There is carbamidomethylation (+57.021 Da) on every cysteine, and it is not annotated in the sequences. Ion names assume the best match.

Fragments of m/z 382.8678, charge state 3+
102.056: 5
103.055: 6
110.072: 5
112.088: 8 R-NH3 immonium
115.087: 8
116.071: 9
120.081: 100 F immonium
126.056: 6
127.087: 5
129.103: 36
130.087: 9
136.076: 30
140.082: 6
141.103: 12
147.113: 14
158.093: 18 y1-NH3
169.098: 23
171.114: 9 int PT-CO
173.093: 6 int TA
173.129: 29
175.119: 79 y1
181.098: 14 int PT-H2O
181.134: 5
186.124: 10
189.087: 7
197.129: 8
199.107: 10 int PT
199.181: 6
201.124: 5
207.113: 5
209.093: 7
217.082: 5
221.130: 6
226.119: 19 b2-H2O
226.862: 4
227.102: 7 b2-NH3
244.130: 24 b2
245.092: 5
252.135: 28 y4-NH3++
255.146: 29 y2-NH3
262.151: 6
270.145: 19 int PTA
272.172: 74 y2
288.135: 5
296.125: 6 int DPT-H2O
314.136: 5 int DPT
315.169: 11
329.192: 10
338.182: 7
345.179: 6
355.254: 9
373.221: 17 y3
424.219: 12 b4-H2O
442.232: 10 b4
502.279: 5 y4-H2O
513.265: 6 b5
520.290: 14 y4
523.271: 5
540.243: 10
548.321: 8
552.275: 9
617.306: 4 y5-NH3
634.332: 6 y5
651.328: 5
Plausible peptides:
1. KDPTANFTPR (99%)
Chemical formula: C50H79N15O16
Calculated mass: 1145.5829 Da
Precursor mass error: -1.2 ppm
Matched intensity: 59%
Cleavages seen: 7 of 9
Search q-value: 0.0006
From protein: Glycogen phosphorylase (Glyp, Q9XTL9)
Observed mass: 1145.582 Da
Residues whose order the peaks leave open: K1-D2, P3-T4

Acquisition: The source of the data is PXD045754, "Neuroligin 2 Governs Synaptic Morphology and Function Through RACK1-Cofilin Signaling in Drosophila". Sample origin: Drosophila melanogaster. Digestion protease: trypsin. For these measurements the instrument was Q Exactive and fragmentation was done by HCD.